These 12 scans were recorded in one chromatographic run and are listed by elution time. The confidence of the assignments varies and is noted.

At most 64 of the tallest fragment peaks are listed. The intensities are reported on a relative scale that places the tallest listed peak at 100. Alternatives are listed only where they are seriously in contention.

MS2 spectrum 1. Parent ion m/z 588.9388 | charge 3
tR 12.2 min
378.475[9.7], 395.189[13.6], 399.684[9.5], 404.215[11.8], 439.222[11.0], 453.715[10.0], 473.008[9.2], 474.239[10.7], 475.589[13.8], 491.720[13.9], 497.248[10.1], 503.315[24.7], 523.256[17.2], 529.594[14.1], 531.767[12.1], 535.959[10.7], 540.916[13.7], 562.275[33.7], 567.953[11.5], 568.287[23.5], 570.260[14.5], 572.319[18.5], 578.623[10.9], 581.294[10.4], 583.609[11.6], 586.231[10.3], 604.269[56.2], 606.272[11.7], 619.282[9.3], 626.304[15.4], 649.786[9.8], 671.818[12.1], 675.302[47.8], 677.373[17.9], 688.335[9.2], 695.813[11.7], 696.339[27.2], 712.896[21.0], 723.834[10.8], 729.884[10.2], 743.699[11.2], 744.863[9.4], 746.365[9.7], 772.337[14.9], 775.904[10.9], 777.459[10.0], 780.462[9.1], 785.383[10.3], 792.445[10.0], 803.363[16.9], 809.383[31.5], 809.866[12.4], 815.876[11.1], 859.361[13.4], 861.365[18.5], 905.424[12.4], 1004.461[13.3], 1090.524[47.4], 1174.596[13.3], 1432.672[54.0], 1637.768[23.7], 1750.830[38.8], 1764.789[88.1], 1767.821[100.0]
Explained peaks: 604.269 y6, 675.302 y7, 803.363 y8, 570.260 y12^2, 688.335 y14^2, 1432.672 y15, 809.383 y17^2, 626.304 b6, 905.424 b9, 1090.524 b11
Best candidate: FGQGVHHAAGQAGN[Deamidated]EAGR - likely

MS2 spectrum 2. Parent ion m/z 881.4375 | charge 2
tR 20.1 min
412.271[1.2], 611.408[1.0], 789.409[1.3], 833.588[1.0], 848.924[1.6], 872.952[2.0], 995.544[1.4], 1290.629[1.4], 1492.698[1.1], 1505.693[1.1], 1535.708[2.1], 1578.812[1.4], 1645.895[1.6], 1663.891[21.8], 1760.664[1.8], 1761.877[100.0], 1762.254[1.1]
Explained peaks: 995.544 y10, 1290.629 y12, 1761.877 precursor
Best candidate: ALASEKS[Phospho]PTADAKPAPK - possible

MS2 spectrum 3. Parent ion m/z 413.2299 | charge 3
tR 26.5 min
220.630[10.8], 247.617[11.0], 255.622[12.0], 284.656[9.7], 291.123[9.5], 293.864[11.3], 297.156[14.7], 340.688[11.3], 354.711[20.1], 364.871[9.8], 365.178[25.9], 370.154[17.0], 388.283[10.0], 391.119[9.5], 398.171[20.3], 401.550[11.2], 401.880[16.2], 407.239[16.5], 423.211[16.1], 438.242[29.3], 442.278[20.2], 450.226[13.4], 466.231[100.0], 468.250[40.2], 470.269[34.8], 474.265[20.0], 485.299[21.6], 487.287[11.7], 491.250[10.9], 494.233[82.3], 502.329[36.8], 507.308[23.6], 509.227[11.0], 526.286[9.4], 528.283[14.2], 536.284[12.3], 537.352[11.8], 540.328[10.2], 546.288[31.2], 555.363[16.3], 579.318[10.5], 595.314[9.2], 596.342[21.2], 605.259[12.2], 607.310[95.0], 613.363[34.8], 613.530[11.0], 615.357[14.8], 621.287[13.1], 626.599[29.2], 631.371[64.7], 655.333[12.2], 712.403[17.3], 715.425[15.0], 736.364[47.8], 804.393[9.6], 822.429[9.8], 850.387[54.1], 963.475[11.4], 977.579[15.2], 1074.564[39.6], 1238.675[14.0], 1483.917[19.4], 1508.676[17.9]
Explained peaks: 388.283 y3, 502.329 y4, 631.371 y5, 494.233 b4, 247.617 b4^2, 607.310 b5, 850.387 b7, 963.475 b8, 546.288 b9^2, 485.299 y4-NH3, 613.363 y5-H2O, 466.231 a4, 579.318 a5
Best candidate: LRAEIENIKK + an aluminium ion in place of three protons (+23.958 Da) (site open) - probable

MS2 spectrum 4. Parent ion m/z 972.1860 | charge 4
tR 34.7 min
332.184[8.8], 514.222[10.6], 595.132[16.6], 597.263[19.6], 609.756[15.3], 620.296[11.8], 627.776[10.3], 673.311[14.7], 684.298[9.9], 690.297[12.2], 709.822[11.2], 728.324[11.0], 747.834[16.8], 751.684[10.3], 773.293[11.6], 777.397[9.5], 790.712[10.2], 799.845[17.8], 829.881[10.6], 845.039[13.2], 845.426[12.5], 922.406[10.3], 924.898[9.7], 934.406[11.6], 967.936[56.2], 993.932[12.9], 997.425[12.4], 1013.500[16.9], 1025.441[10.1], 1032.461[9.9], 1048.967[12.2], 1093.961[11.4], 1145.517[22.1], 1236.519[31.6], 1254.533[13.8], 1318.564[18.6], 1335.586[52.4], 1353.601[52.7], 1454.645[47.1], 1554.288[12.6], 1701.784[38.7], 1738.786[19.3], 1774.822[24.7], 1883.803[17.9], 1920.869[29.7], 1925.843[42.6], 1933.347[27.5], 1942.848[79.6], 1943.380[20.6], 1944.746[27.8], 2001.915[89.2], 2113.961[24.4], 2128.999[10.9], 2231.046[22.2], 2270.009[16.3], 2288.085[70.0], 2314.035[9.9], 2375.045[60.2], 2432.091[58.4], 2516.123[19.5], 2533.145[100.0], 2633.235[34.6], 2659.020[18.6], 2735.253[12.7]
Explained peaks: 1701.784 y16, 2001.915 y19, 2231.046 y21, 2288.085 y22, 2375.045 y23, 2432.091 y24, 2533.145 y25, 845.039 y25^3, 1254.533 b11, 627.776 b11^2, 1353.601 b12, 1454.645 b13, 799.845 b15^2, 2113.961 b20, 997.425 y9-H2O, 728.324 y13-NH3^2, 2270.009 y22-H2O, 2516.123 y25-NH3, 1236.519 b11-H2O, 1335.586 b12-H2O, 747.834 b14-NH3^2, 1738.786 b17-H2O, 934.406 b18-NH3^2, 1048.967 b20-NH3^2, 967.936 precursor-NH3^4, 1943.380 precursor^2
Best candidate: EQ[Deamidated]DRAHQTGETVTGSGTQTQAGATQTVEQDSSHQTGR - unlikely; alternatively EQDRAHQ[Deamidated]TGETVTGSGTQTQAGATQTVEQDSSHQTGR - unlikely; alternatively EQDR[Deamidated]AHQTGETVTGSGTQTQAGATQTVEQDSSHQTGR - unlikely
The site of the modification is ambiguous.

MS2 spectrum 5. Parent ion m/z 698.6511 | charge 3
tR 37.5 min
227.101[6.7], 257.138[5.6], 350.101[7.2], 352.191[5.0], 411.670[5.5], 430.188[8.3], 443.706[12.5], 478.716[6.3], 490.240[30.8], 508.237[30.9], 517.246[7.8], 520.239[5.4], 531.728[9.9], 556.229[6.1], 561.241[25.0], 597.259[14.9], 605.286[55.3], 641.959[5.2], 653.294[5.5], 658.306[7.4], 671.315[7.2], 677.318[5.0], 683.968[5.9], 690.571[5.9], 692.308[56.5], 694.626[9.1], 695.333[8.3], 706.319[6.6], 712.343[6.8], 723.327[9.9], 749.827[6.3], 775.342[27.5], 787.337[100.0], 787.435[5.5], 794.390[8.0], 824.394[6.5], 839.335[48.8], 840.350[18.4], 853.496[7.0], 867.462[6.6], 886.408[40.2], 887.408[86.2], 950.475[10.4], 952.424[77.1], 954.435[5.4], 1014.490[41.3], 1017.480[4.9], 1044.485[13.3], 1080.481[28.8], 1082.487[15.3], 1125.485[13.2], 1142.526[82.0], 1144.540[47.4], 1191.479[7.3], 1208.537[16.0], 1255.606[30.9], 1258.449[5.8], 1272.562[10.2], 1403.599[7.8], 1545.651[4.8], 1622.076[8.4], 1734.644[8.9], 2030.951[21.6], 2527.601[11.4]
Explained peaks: 839.335 y7, 952.424 y8, 1080.481 y9, 1208.537 y10, 561.241 b5, 787.337 b7, 886.408 b8, 443.706 b8^2, 1142.526 b10, 1255.606 b11, 1125.485 b10-NH3, 677.318 precursor-CH4SO^3
Best candidate: RAM[Oxidation]ADPEVQQIMSDPAM[Dioxidation]R - unlikely; alternatively RAM[Oxidation]ADPEVQQIM[Dioxidation]SDPAMR - unlikely
The site of the modification is ambiguous.

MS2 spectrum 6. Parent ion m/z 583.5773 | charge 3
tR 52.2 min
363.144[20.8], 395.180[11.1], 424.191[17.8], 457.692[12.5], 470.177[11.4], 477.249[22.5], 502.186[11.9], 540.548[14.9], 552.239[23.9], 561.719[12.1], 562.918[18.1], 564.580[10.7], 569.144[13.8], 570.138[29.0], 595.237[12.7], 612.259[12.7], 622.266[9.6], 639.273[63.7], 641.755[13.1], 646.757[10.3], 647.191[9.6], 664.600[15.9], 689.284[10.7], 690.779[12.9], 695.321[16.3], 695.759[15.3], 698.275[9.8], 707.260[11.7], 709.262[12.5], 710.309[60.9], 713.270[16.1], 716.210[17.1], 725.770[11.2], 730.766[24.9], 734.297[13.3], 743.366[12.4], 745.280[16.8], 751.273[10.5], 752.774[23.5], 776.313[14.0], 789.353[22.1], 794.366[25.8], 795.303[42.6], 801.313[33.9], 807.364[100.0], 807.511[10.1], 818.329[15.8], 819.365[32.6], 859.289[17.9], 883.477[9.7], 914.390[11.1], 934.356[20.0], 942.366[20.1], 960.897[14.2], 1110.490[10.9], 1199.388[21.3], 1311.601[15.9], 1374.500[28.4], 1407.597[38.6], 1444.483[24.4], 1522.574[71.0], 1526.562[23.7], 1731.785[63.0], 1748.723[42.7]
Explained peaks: 552.239 y4, 639.273 y5, 710.309 y6, 807.364 y7, 1522.574 y13, 818.329 y14^2, 795.303 b7, 942.366 b8, 743.366 y7-CH4SO, 789.353 y7-H2O, 395.180 y7-H2O^2, 752.774 y13-H2O^2, 1748.723 precursor
Best candidate: ILDQGEDFPASEM[Oxidation]TR with an aluminium ion in place of three protons (+23.958 Da); the site is not settled - probable

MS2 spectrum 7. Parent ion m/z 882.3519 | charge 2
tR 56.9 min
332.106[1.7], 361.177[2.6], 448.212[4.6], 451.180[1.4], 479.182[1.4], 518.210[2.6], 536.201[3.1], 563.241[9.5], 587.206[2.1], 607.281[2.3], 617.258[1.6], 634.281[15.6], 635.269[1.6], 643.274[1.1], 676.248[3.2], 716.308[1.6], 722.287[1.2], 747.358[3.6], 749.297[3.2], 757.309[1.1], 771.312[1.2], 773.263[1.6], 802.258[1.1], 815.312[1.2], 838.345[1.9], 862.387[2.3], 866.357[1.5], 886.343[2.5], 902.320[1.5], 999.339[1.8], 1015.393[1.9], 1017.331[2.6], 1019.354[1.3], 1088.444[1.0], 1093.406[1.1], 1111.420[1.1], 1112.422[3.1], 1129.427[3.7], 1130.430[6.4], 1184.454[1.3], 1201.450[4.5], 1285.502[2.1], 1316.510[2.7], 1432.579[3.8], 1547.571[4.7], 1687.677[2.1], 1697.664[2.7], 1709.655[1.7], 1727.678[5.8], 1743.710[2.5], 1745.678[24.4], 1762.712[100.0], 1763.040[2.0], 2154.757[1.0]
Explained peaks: 361.177 y3, 448.212 y4, 563.241 y5, 634.281 y6, 747.358 y7, 862.387 y8, 1015.393 y9, 1129.427 y10, 1285.502 y12, 643.274 y12^2, 1432.579 y13, 332.106 b3, 479.182 b4, 536.201 b5, 635.269 b6, 749.297 b7, 902.320 b8, 1017.331 b9, 1130.430 b10, 1201.450 b11, 1316.510 b12, 1111.420 y10-H2O, 617.258 b6-H2O, 999.339 b9-H2O, 1112.422 b10-H2O, 1184.454 b11-NH3, 451.180 a4
Best candidate: SEDFGVNEDLADSDAR with an aluminium ion in place of three protons (+23.958 Da); the site is not settled - probable

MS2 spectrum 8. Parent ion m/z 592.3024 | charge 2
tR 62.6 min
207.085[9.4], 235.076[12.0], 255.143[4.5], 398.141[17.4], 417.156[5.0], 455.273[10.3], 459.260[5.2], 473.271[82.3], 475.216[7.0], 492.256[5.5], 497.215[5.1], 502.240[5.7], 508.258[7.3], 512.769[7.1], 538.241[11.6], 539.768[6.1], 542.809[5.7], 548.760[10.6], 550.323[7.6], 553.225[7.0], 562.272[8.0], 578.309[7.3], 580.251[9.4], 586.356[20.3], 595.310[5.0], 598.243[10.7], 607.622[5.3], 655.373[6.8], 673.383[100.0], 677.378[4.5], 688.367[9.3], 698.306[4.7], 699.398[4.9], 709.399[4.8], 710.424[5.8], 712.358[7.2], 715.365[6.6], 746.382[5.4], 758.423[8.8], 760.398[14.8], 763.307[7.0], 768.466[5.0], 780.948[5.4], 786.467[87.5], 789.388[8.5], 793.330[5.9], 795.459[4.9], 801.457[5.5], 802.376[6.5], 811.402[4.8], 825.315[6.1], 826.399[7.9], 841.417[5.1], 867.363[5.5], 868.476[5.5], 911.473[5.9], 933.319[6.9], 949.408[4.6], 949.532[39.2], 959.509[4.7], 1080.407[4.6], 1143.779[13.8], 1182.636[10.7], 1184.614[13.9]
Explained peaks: 473.271 y5, 586.356 y6, 673.383 y7, 786.467 y8, 949.532 y9, 235.076 b2, 398.141 b3, 598.243 b5, 655.373 y7-H2O, 768.466 y8-H2O, 580.251 b5-H2O
Best candidate: M[Dioxidation]AYLSIPGTAK - probable
Modifications: dioxidation on M1 | Error: -4.4 ppm | Intensity explained: 52% | Cleavages seen: 5 of 10

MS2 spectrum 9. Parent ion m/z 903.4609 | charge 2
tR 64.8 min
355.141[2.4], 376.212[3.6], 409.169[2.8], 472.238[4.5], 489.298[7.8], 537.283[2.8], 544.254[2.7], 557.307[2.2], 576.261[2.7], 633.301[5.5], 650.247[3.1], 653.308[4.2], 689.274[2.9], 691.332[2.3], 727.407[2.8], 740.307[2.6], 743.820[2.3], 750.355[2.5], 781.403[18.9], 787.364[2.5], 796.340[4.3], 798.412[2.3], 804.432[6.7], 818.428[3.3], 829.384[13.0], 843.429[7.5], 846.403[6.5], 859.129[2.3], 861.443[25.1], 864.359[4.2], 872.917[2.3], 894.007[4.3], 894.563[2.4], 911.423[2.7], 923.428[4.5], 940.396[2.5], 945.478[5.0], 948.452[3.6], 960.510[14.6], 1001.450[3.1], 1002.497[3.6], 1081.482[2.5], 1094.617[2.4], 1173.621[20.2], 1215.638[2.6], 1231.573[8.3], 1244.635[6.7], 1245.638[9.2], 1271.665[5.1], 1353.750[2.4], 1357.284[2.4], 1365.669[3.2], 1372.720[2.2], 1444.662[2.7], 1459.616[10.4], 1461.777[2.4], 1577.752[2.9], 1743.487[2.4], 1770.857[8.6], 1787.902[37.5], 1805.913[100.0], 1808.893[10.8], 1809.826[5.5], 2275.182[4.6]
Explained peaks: 376.212 y3, 489.298 y4, 804.432 y6, 861.443 y7, 960.510 y8, 1173.621 y10, 1372.720 y12, 633.301 b6, 846.403 b8, 945.478 b9, 1002.497 b10, 843.429 y7-H2O, 544.254 b5-H2O, 829.384 b8-NH3, 1805.913 precursor
Best candidate: QFASQANVVGPW[Dioxidation]IQTK - possible

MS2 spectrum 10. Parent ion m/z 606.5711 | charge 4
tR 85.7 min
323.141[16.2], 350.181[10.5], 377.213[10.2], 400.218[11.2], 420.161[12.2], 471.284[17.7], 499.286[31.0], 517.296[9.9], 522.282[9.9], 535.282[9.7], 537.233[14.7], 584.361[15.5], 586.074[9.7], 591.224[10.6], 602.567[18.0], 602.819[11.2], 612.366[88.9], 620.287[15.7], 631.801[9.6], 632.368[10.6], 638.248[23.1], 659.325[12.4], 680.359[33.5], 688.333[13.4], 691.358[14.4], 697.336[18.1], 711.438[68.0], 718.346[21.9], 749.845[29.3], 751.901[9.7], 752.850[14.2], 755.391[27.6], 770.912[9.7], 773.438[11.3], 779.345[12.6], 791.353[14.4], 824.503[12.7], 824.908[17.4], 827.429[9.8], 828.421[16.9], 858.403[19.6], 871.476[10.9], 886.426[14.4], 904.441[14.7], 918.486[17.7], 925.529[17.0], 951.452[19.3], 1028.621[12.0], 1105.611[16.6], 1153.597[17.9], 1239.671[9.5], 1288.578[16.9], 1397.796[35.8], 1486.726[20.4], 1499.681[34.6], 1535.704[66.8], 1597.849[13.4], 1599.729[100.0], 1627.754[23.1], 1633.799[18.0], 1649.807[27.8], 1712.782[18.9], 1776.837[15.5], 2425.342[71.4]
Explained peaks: 749.845 y13^2, 1599.729 y14, 400.218 b4, 499.286 b5, 612.366 b6, 711.438 b7
Best candidate: KGDVVIVLTGWRPGSGFTNTM[Dioxidation]R - unlikely; alternatively KGDVVIVLTGW[Dioxidation]RPGSGFTNTMR - unlikely
The site of the modification is ambiguous.

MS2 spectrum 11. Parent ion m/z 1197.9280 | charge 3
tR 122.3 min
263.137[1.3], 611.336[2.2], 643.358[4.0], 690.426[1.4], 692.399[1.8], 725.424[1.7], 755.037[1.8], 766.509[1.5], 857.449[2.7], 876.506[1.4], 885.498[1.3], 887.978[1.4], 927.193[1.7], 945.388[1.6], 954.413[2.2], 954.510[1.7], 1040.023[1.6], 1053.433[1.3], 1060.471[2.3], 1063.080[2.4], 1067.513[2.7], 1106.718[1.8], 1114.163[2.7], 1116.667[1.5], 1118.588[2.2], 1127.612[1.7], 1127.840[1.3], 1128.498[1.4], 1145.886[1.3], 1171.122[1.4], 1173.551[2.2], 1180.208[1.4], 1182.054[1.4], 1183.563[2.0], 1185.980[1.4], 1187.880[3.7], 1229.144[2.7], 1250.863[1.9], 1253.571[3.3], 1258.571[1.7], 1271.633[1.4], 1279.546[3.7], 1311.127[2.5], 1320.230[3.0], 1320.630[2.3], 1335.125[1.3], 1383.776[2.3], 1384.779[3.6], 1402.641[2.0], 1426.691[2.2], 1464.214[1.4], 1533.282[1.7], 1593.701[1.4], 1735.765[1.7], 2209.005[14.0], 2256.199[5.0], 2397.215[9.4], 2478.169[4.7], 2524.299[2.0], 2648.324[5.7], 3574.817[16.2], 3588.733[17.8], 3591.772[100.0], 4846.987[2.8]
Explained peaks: 954.413 y8, 1067.513 y9, 2209.005 y20, 2478.169 y22, 2648.324 y24, 643.358 b6, 857.449 b8, 1383.776 b13, 692.399 b13^2, 2397.215 b23, 1118.588 b21-NH3^2, 3591.772 precursor, 1384.779 b13 isotope
Best candidate: VTVTELVDSGILRPSTVNELESGQISYDEVGER - likely

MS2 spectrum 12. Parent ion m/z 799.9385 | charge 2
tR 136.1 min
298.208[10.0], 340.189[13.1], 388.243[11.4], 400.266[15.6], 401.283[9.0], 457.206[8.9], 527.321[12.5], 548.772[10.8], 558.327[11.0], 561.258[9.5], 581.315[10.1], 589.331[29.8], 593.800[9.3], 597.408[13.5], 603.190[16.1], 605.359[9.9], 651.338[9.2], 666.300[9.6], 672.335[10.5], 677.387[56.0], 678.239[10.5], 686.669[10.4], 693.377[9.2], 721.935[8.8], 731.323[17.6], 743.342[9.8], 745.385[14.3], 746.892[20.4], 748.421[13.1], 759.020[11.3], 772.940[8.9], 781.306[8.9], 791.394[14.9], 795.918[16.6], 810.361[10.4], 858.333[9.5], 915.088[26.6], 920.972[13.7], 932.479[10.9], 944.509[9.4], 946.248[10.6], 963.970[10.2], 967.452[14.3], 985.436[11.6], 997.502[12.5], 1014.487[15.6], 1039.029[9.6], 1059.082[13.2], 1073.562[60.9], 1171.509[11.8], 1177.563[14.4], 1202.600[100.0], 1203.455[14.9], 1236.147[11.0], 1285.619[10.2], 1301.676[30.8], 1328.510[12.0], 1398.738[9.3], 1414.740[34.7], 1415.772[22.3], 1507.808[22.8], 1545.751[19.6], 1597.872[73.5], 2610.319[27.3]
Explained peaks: 401.283 y3, 677.387 y5, 944.509 y8, 1073.562 y9, 1202.600 y10, 1301.676 y11, 651.338 y11^2, 1414.740 y12, 298.208 b3, 791.394 b8-H2O
Best candidate: LALVEEN[Ammonia-loss]GIFELLR - likely

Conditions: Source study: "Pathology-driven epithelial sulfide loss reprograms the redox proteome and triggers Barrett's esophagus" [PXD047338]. organism=Homo sapiens. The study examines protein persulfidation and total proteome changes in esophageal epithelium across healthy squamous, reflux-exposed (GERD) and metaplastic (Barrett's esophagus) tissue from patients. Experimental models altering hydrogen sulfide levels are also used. Experimental condition: material: esophageal biopsy. The peptides result from digestion with trypsin. Spectrometer: timsTOF Pro 2.